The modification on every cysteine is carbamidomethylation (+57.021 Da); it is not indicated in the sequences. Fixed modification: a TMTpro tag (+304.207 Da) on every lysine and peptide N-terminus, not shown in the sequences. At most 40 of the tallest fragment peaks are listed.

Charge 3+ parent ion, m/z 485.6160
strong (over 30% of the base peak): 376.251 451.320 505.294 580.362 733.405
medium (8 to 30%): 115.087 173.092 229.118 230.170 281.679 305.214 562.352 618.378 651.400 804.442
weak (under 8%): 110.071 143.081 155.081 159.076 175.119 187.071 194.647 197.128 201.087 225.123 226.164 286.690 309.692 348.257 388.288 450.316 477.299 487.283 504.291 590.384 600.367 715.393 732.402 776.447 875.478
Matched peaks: {"733.405": "b4", "505.294": "b2", "451.320": "y1", "580.362": "y2", "376.251": "b1", "618.378": "b3", "804.442": "b5", "305.214": "whole tag", "651.400": "y3", "229.118": "internal-LD", "562.352": "y2-H2O", "281.679": "y2-H2O++", "173.092": "internal-AE-CO", "115.087": "internal-AA-CO", "201.087": "internal-AE", "477.299": "a2", "159.076": "internal-DA-CO", "187.071": "internal-DA", "226.164": "y1++", "143.081": "internal-AA", "348.257": "a1", "600.367": "b3-H2O", "487.283": "b2-H2O", "590.384": "a3", "715.393": "b4-H2O", "776.447": "a5", "875.478": "b6"}
Leading candidate: AELDAAEK
Conf.: firm, 99%
Molecular formula: C51[13C]14H109N11[15N]4O21 | Calculated monoisotopic mass: 1453.8274 Da | Mass error: -0.8 ppm | Share of listed intensity explained: 90% | Protein: Aspartyl/asparaginyl beta-hydroxylase (ASPH, Q12797) | Location: 343-350 | Neutral mass: 1453.826 Da

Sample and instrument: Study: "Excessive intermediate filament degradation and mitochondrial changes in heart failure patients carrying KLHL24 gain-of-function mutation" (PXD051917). Sample origin: Homo sapiens. The proteins had been digested by trypsin. How were the spectra acquired? On Orbitrap Exploris 480, using HCD.